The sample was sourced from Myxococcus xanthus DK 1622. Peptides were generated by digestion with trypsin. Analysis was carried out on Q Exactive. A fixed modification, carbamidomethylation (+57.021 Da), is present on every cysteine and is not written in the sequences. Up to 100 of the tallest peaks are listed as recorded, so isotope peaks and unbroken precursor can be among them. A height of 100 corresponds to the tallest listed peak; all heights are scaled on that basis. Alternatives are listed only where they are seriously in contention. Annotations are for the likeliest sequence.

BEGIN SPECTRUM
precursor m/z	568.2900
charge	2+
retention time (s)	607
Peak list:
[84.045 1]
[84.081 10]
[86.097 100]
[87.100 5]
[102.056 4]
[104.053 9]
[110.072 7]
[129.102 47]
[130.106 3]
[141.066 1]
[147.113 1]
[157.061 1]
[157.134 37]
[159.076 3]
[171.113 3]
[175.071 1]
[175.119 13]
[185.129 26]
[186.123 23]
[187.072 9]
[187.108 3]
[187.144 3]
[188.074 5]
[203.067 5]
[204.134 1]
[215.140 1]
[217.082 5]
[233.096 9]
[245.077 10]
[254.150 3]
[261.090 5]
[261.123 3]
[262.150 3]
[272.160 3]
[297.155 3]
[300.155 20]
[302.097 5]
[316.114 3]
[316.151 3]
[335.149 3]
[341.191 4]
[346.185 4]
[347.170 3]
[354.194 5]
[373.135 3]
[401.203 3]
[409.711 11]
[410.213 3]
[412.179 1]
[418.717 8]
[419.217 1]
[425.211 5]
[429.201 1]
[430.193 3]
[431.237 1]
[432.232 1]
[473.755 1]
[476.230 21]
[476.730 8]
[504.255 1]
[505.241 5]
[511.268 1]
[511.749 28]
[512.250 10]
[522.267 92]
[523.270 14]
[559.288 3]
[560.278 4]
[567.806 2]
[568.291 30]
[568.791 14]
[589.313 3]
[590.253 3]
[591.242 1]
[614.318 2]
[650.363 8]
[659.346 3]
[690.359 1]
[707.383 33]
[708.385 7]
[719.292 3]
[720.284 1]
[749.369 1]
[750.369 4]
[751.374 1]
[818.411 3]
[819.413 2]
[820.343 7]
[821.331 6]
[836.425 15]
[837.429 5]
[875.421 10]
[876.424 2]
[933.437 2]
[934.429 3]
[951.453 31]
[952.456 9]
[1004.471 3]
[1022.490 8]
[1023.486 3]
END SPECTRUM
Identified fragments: immonium E-H2O 84.045; immonium K-NH3 84.081; immonium L/I 86.097; immonium L/I 13C 87.100; immonium E 102.056; a2 157.134; internal AD-CO 159.076; y1 175.119; b2 185.129; internal GK 186.123; internal AD 187.072; internal DE-CO 217.082; internal DE 245.077; internal PY 261.123; y2 262.150; a3 272.160; b3 300.155; internal DEG 302.097; internal ADE 316.114; y6++ 354.194; internal ADEG 373.135; a4 401.203; y7-H2O++ 409.711; y7-H2O++ 13C 410.213; y7++ 418.717; y7++ 13C 419.217; y3 425.211; b4 429.201; internal DEGK 430.193; y8++ 476.230; y8++ 13C 476.730; y4-H2O 504.255; y4-NH3 505.241; y9++ 511.749; y9++ 13C 512.250; y4 522.267; y4 13C 523.270; parent-H2O++ 559.288; parent++ 568.291; parent++ 13C 568.791; b6 614.318; y5 650.363; y6-NH3 690.359; y6 707.383; y6 13C 708.385; y7-H2O 818.411; y7-H2O 13C 819.413; y7 836.425; y7 13C 837.429; y8-H2O 933.437; y8-NH3 934.429; y8 951.453; y8 13C 952.456; y9-H2O 1004.471; y9 1022.490; y9 13C 1023.486
Leading candidate: LADEGKPYSR, probability 99%
Mods: none | Chemical formula: C49H78N14O17 | Calculated mass: 1134.5669 Da | Precursor mass error: -1.3 ppm | Intensity explained: 78% | Cleavages seen: 9 of 9 | Observed mass: 1134.565 Da | Residues the ladder does not order: none
Probable second peptide in the scan: SDITEEDGNR (2+, m/z 568.25): b2 203.067; b3 316.151; y3 346.185; y5 590.253; y6 719.292; y7 820.343